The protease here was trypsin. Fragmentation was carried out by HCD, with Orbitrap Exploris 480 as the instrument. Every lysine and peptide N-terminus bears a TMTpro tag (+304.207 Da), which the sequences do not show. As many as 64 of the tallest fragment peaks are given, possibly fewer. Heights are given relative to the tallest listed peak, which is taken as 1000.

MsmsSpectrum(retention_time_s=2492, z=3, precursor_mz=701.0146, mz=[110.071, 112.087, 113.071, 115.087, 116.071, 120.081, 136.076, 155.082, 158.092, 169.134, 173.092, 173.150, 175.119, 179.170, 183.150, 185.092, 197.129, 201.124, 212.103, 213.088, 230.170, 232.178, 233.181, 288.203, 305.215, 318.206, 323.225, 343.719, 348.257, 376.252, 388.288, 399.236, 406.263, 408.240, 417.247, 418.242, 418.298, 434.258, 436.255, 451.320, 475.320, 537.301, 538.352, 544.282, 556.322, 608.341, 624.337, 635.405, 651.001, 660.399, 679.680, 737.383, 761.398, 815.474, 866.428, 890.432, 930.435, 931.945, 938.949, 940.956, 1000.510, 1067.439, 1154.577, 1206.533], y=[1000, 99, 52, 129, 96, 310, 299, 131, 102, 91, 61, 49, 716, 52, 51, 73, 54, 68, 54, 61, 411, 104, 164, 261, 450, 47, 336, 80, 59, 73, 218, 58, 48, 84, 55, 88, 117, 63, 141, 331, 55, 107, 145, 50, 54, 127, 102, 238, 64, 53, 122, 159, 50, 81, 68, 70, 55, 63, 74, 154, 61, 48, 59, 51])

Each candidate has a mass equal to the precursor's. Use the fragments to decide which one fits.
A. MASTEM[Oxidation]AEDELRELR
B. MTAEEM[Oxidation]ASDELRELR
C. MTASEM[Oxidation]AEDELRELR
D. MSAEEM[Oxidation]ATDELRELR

B
Matched b and y ions per candidate: 7 for A, 11 for B, 9 for C and 7 for D.

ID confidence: 0.99
Assignments: 175.119 y1, 305.215 cleaved tag, 288.203 y2, 737.383 b4, 436.255 b1, 608.341 b3, 679.680 p-CH4SO^3+, 537.301 b2, 158.092 y1-NH3, 112.087 Imm-R-NH3, 408.240 y6^2+, 815.474 y6, 343.719 y5^2+, 866.428 b5, 1000.510 y8-NH3, 399.236 y3-H2O, 417.247 y3, 556.322 y4-NH3